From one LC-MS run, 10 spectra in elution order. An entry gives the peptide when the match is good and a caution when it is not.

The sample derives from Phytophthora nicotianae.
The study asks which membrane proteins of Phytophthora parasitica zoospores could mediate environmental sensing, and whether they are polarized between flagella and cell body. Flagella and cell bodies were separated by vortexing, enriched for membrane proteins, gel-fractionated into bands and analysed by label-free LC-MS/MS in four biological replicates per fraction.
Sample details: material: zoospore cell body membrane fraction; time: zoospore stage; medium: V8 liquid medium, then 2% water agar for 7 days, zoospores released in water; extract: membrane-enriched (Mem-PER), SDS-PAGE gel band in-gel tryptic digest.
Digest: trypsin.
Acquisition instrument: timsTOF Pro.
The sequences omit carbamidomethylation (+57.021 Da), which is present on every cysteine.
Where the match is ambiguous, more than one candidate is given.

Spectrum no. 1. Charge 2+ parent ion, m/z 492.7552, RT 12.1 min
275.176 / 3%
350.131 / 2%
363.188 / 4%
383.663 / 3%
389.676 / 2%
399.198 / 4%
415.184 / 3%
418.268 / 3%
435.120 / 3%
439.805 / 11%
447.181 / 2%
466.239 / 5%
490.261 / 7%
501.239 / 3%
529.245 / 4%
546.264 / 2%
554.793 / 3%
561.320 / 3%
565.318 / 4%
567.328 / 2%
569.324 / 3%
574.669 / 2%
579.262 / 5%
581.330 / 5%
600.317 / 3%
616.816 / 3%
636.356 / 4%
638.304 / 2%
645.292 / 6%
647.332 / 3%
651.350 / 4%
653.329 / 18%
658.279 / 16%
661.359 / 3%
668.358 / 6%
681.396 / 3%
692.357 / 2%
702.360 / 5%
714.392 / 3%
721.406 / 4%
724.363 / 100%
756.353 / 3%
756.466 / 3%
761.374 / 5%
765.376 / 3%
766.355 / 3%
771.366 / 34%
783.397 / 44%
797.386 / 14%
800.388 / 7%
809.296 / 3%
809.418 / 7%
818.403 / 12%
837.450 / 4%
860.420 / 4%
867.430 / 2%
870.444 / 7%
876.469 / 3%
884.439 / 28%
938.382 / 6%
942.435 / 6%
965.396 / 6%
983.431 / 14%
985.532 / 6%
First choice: VTDSYTLGK at M+1
Confidence: likely
Peak assignments:
275.176 / 3% "?"
350.131 / 2% "?"
363.188 / 4% "?"
383.663 / 3% "?"
389.676 / 2% "?"
399.198 / 4% "?"
415.184 / 3% "?"
418.268 / 3% "y4"
435.120 / 3% "?"
439.805 / 11% "?"
447.181 / 2% "?"
466.239 / 5% "?"
490.261 / 7% "?"
501.239 / 3% "?"
529.245 / 4% "?"
546.264 / 2% "?"
554.793 / 3% "?"
561.320 / 3% "?"
565.318 / 4% "?"
567.328 / 2% "?"
569.324 / 3% "?"
574.669 / 2% "?"
579.262 / 5% "?"
581.330 / 5% "y5"
600.317 / 3% "?"
616.816 / 3% "?"
636.356 / 4% "?"
638.304 / 2% "?"
645.292 / 6% "?"
647.332 / 3% "?"
651.350 / 4% "?"
653.329 / 18% "?"
658.279 / 16% "?"
661.359 / 3% "?"
668.358 / 6% "y6"
681.396 / 3% "?"
692.357 / 2% "?"
702.360 / 5% "?"
714.392 / 3% "?"
721.406 / 4% "?"
724.363 / 100% "?"
756.353 / 3% "?"
756.466 / 3% "?"
761.374 / 5% "?"
765.376 / 3% "y7-H2O"
766.355 / 3% "y7-NH3"
771.366 / 34% "?"
783.397 / 44% "y7"
797.386 / 14% "?"
800.388 / 7% "?"
809.296 / 3% "?"
809.418 / 7% "?"
818.403 / 12% "?"
837.450 / 4% "?"
860.420 / 4% "?"
867.430 / 2% "?"
870.444 / 7% "?"
876.469 / 3% "?"
884.439 / 28% "y8"
938.382 / 6% "?"
942.435 / 6% "?"
965.396 / 6% "?"
983.431 / 14% "?"
985.532 / 6% "?"

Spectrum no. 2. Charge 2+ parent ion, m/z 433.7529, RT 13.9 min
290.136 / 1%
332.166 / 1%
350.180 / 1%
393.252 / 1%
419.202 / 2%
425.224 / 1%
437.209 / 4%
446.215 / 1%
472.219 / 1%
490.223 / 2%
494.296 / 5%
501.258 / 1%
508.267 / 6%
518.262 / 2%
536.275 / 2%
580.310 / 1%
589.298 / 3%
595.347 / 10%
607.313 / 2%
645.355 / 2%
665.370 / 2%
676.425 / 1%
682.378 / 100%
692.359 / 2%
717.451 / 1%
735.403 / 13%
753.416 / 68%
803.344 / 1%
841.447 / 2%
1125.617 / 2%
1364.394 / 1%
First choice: LASTTFVK
Confidence: very likely
Intensity explained: 82%
Peak assignments:
290.136 / 1% "internal STT"
332.166 / 1% "?"
350.180 / 1% "?"
393.252 / 1% "y3"
419.202 / 2% "?"
425.224 / 1% "?"
437.209 / 4% "?"
446.215 / 1% "?"
472.219 / 1% "?"
490.223 / 2% "?"
494.296 / 5% "y4"
501.258 / 1% "?"
508.267 / 6% "?"
518.262 / 2% "?"
536.275 / 2% "?"
580.310 / 1% "?"
589.298 / 3% "?"
595.347 / 10% "y5"
607.313 / 2% "?"
645.355 / 2% "?"
665.370 / 2% "?"
676.425 / 1% "?"
682.378 / 100% "y6"
692.359 / 2% "?"
717.451 / 1% "?"
735.403 / 13% "y7-H2O"
753.416 / 68% "y7"
803.344 / 1% "?"
841.447 / 2% "?"
1125.617 / 2% "?"
1364.394 / 1% "?"

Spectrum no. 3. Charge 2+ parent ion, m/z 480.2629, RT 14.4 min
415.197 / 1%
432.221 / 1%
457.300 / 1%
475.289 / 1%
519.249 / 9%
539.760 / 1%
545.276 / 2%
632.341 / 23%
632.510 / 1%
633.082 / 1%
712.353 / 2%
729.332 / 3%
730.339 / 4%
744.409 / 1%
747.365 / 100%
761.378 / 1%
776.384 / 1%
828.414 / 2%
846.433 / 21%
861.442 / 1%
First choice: LVDLSQER
Confidence: near certain
Intensity explained: 90%
Peak assignments:
415.197 / 1% "y3-NH3"
432.221 / 1% "y3"
457.300 / 1% "?"
475.289 / 1% "?"
519.249 / 9% "y4"
539.760 / 1% "?"
545.276 / 2% "?"
632.341 / 23% "y5"
632.510 / 1% "?"
633.082 / 1% "?"
712.353 / 2% "?"
729.332 / 3% "?"
730.339 / 4% "y6-NH3"
744.409 / 1% "?"
747.365 / 100% "y6"
761.378 / 1% "?"
776.384 / 1% "?"
828.414 / 2% "?"
846.433 / 21% "y7"
861.442 / 1% "?"

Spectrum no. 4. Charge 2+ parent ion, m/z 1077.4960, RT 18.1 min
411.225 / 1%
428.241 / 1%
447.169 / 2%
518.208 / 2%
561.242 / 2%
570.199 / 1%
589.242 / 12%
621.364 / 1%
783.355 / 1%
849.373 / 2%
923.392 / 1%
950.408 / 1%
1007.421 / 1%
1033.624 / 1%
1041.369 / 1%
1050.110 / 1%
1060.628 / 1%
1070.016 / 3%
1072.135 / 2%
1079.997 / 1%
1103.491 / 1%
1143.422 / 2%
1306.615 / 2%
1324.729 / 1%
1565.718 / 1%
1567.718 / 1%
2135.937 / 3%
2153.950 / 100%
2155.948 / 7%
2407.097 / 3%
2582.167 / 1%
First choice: CTGQAAPYTGTSCSSTLTYK
Confidence: very likely
Intensity explained: 75%
Peak assignments:
411.225 / 1% "y3"
428.241 / 1% "?"
447.169 / 2% "b4"
518.208 / 2% "b5"
561.242 / 2% "?"
570.199 / 1% "?"
589.242 / 12% "b6"
621.364 / 1% "?"
783.355 / 1% "y14++"
849.373 / 2% "?"
923.392 / 1% "?"
950.408 / 1% "b9"
1007.421 / 1% "b10"
1033.624 / 1% "?"
1041.369 / 1% "?"
1050.110 / 1% "?"
1060.628 / 1% "?"
1070.016 / 3% "?"
1072.135 / 2% "?"
1079.997 / 1% "?"
1103.491 / 1% "?"
1143.422 / 2% "?"
1306.615 / 2% "?"
1324.729 / 1% "?"
1565.718 / 1% "y14"
1567.718 / 1% "?"
2135.937 / 3% "?"
2153.950 / 100% "parent"
2155.948 / 7% "?"
2407.097 / 3% "?"
2582.167 / 1% "?"

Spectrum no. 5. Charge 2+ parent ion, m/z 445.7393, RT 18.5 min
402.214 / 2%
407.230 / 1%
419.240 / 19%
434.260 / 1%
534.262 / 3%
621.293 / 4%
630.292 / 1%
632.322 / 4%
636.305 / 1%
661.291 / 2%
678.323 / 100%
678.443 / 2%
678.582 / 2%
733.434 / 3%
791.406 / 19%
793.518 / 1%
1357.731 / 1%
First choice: VIGSDPFR
Confidence: near certain
Intensity explained: 90%
Peak assignments:
402.214 / 2% "y3-NH3"
407.230 / 1% "?"
419.240 / 19% "y3"
434.260 / 1% "?"
534.262 / 3% "y4"
621.293 / 4% "y5"
630.292 / 1% "?"
632.322 / 4% "?"
636.305 / 1% "?"
661.291 / 2% "y6-NH3"
678.323 / 100% "y6"
678.443 / 2% "?"
678.582 / 2% "?"
733.434 / 3% "?"
791.406 / 19% "y7"
793.518 / 1% "?"
1357.731 / 1% "?"

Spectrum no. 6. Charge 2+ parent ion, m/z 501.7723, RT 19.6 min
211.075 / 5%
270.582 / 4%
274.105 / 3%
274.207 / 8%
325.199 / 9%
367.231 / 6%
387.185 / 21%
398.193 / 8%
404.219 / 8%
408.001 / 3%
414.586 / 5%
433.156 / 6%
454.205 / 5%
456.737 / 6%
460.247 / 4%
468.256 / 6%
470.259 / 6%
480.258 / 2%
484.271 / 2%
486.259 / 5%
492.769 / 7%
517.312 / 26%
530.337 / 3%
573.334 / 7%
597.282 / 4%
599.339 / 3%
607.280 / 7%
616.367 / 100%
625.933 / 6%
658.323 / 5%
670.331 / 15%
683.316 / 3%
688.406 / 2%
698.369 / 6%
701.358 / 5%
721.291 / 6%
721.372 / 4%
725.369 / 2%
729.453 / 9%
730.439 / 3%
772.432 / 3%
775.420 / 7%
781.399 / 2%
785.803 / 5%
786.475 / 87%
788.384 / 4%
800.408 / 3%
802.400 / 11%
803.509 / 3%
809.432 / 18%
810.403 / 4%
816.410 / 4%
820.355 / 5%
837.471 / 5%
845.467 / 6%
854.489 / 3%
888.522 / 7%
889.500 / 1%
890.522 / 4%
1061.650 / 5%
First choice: DTGLVIAEGK
Confidence: toss-up
Peak assignments:
211.075 / 5% "?"
270.582 / 4% "?"
274.105 / 3% "b3"
274.207 / 8% "?"
325.199 / 9% "?"
367.231 / 6% "?"
387.185 / 21% "b4"
398.193 / 8% "?"
404.219 / 8% "y4"
408.001 / 3% "?"
414.586 / 5% "?"
433.156 / 6% "?"
454.205 / 5% "?"
456.737 / 6% "?"
460.247 / 4% "?"
468.256 / 6% "?"
470.259 / 6% "?"
480.258 / 2% "?"
484.271 / 2% "?"
486.259 / 5% "b5"
492.769 / 7% "parent-H2O++"
517.312 / 26% "?"
530.337 / 3% "?"
573.334 / 7% "?"
597.282 / 4% "?"
599.339 / 3% "b6"
607.280 / 7% "?"
616.367 / 100% "y6"
625.933 / 6% "?"
658.323 / 5% "?"
670.331 / 15% "?"
683.316 / 3% "?"
688.406 / 2% "?"
698.369 / 6% "?"
701.358 / 5% "?"
721.291 / 6% "?"
721.372 / 4% "?"
725.369 / 2% "?"
729.453 / 9% "y7"
730.439 / 3% "?"
772.432 / 3% "?"
775.420 / 7% "?"
781.399 / 2% "b8-H2O"
785.803 / 5% "?"
786.475 / 87% "y8"
788.384 / 4% "?"
800.408 / 3% "?"
802.400 / 11% "?"
803.509 / 3% "?"
809.432 / 18% "?"
810.403 / 4% "?"
816.410 / 4% "?"
820.355 / 5% "?"
837.471 / 5% "?"
845.467 / 6% "?"
854.489 / 3% "?"
888.522 / 7% "?"
889.500 / 1% "?"
890.522 / 4% "?"
1061.650 / 5% "?"

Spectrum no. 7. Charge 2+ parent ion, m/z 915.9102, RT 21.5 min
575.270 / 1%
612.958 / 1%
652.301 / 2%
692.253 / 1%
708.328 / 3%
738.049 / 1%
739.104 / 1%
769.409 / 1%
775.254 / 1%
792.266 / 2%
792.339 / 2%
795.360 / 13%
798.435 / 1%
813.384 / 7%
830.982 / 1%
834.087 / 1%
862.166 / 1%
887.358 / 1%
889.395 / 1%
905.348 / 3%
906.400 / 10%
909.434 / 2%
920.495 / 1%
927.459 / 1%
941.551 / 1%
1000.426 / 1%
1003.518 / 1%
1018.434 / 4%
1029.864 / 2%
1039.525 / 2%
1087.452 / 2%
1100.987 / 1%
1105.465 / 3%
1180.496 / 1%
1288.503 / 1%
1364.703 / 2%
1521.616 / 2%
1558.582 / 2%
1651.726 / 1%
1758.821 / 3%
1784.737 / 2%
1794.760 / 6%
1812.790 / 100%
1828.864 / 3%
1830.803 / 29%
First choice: not identified

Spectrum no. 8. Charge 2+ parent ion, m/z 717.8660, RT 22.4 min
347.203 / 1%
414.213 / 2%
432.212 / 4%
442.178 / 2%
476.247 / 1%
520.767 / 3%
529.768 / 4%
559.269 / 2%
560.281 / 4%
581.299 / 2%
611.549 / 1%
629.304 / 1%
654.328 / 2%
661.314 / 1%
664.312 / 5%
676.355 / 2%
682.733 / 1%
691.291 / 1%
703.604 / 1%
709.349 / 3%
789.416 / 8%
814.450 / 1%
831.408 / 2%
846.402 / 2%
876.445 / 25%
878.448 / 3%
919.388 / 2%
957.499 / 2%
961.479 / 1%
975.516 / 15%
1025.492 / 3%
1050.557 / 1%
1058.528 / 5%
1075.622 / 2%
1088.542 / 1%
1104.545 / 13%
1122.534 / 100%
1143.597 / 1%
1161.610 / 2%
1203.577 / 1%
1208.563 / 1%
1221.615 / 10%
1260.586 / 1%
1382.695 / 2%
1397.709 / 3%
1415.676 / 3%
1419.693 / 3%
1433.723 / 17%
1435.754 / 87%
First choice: SGESVVSAELETAR
Confidence: very likely
Intensity explained: 17%
Peak assignments:
347.203 / 1% "y3"
414.213 / 2% "?"
432.212 / 4% "?"
442.178 / 2% "?"
476.247 / 1% "y4"
520.767 / 3% "?"
529.768 / 4% "?"
559.269 / 2% "b6"
560.281 / 4% "?"
581.299 / 2% "y11++"
611.549 / 1% "?"
629.304 / 1% "?"
654.328 / 2% "?"
661.314 / 1% "?"
664.312 / 5% "?"
676.355 / 2% "?"
682.733 / 1% "?"
691.291 / 1% "?"
703.604 / 1% "?"
709.349 / 3% "parent-NH3++"
789.416 / 8% "y7"
814.450 / 1% "?"
831.408 / 2% "?"
846.402 / 2% "?"
876.445 / 25% "y8"
878.448 / 3% "?"
919.388 / 2% "?"
957.499 / 2% "y9-H2O"
961.479 / 1% "?"
975.516 / 15% "y9"
1025.492 / 3% "?"
1050.557 / 1% "?"
1058.528 / 5% "?"
1075.622 / 2% "?"
1088.542 / 1% "?"
1104.545 / 13% "?"
1122.534 / 100% "?"
1143.597 / 1% "y11-H2O"
1161.610 / 2% "y11"
1203.577 / 1% "?"
1208.563 / 1% "?"
1221.615 / 10% "?"
1260.586 / 1% "b13"
1382.695 / 2% "?"
1397.709 / 3% "?"
1415.676 / 3% "?"
1419.693 / 3% "?"
1433.723 / 17% "?"
1435.754 / 87% "?"

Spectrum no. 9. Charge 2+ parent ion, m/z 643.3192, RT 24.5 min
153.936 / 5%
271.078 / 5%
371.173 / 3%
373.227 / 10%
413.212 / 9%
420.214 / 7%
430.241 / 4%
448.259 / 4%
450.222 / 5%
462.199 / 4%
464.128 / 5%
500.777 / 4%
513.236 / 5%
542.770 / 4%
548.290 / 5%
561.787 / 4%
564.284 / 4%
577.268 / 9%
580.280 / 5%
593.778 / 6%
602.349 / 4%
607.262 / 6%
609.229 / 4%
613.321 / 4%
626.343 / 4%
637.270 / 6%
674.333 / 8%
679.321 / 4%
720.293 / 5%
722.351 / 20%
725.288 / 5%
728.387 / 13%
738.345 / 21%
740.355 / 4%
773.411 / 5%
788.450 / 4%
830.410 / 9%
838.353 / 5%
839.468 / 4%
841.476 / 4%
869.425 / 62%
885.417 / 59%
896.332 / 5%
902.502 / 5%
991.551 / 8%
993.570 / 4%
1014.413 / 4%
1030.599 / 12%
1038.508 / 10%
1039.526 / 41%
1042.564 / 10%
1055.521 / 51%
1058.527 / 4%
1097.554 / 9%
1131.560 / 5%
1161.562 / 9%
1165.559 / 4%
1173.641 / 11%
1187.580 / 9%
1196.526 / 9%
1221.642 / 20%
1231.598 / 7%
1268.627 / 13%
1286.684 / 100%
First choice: VMGIFSAGM[Oxidation]GATK
Confidence: toss-up
Peak assignments:
153.936 / 5% "?"
271.078 / 5% "?"
371.173 / 3% "?"
373.227 / 10% "?"
413.212 / 9% "?"
420.214 / 7% "?"
430.241 / 4% "?"
448.259 / 4% "?"
450.222 / 5% "?"
462.199 / 4% "?"
464.128 / 5% "?"
500.777 / 4% "?"
513.236 / 5% "?"
542.770 / 4% "?"
548.290 / 5% "b5"
561.787 / 4% "y12-CH4SO++"
564.284 / 4% "?"
577.268 / 9% "?"
580.280 / 5% "y6"
593.778 / 6% "y12++"
602.349 / 4% "?"
607.262 / 6% "?"
609.229 / 4% "?"
613.321 / 4% "?"
626.343 / 4% "?"
637.270 / 6% "?"
674.333 / 8% "?"
679.321 / 4% "?"
720.293 / 5% "?"
722.351 / 20% "?"
725.288 / 5% "?"
728.387 / 13% "?"
738.345 / 21% "y8"
740.355 / 4% "?"
773.411 / 5% "?"
788.450 / 4% "?"
830.410 / 9% "?"
838.353 / 5% "?"
839.468 / 4% "?"
841.476 / 4% "?"
869.425 / 62% "?"
885.417 / 59% "y9"
896.332 / 5% "?"
902.502 / 5% "?"
991.551 / 8% "?"
993.570 / 4% "?"
1014.413 / 4% "?"
1030.599 / 12% "?"
1038.508 / 10% "?"
1039.526 / 41% "?"
1042.564 / 10% "?"
1055.521 / 51% "y11"
1058.527 / 4% "?"
1097.554 / 9% "?"
1131.560 / 5% "?"
1161.562 / 9% "?"
1165.559 / 4% "?"
1173.641 / 11% "?"
1187.580 / 9% "?"
1196.526 / 9% "?"
1221.642 / 20% "?"
1231.598 / 7% "?"
1268.627 / 13% "?"
1286.684 / 100% "?"

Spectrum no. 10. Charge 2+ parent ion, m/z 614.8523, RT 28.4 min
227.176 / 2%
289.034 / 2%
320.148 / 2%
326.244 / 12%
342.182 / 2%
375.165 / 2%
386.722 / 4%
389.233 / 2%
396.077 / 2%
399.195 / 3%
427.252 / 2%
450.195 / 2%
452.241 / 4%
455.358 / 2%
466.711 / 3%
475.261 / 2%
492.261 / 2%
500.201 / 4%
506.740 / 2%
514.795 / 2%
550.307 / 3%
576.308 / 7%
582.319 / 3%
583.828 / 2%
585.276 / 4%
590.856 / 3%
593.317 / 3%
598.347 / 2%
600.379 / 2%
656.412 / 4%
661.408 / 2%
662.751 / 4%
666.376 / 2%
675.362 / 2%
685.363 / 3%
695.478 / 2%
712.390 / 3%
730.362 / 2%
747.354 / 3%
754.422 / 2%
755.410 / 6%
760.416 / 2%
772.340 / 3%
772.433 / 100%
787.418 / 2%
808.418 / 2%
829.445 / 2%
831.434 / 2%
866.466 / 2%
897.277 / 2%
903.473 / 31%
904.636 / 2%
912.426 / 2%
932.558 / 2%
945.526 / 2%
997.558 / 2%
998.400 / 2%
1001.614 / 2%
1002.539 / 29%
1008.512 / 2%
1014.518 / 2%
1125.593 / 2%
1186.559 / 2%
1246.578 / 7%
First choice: LLVMPVTASAAR
Confidence: very likely
Intensity explained: 62%
Peak assignments:
227.176 / 2% "b2"
289.034 / 2% "?"
320.148 / 2% "?"
326.244 / 12% "b3"
342.182 / 2% "?"
375.165 / 2% "?"
386.722 / 4% "y8++"
389.233 / 2% "?"
396.077 / 2% "?"
399.195 / 3% "?"
427.252 / 2% "?"
450.195 / 2% "?"
452.241 / 4% "y9++"
455.358 / 2% "?"
466.711 / 3% "?"
475.261 / 2% "y5"
492.261 / 2% "?"
500.201 / 4% "?"
506.740 / 2% "?"
514.795 / 2% "?"
550.307 / 3% "?"
576.308 / 7% "y6"
582.319 / 3% "?"
583.828 / 2% "?"
585.276 / 4% "?"
590.856 / 3% "?"
593.317 / 3% "?"
598.347 / 2% "?"
600.379 / 2% "?"
656.412 / 4% "?"
661.408 / 2% "?"
662.751 / 4% "?"
666.376 / 2% "?"
675.362 / 2% "?"
685.363 / 3% "?"
695.478 / 2% "?"
712.390 / 3% "?"
730.362 / 2% "?"
747.354 / 3% "?"
754.422 / 2% "y8-H2O"
755.410 / 6% "y8-NH3"
760.416 / 2% "?"
772.340 / 3% "?"
772.433 / 100% "y8"
787.418 / 2% "?"
808.418 / 2% "?"
829.445 / 2% "?"
831.434 / 2% "?"
866.466 / 2% "?"
897.277 / 2% "?"
903.473 / 31% "y9"
904.636 / 2% "?"
912.426 / 2% "?"
932.558 / 2% "?"
945.526 / 2% "?"
997.558 / 2% "?"
998.400 / 2% "?"
1001.614 / 2% "?"
1002.539 / 29% "y10"
1008.512 / 2% "?"
1014.518 / 2% "?"
1125.593 / 2% "?"
1186.559 / 2% "?"
1246.578 / 7% "?"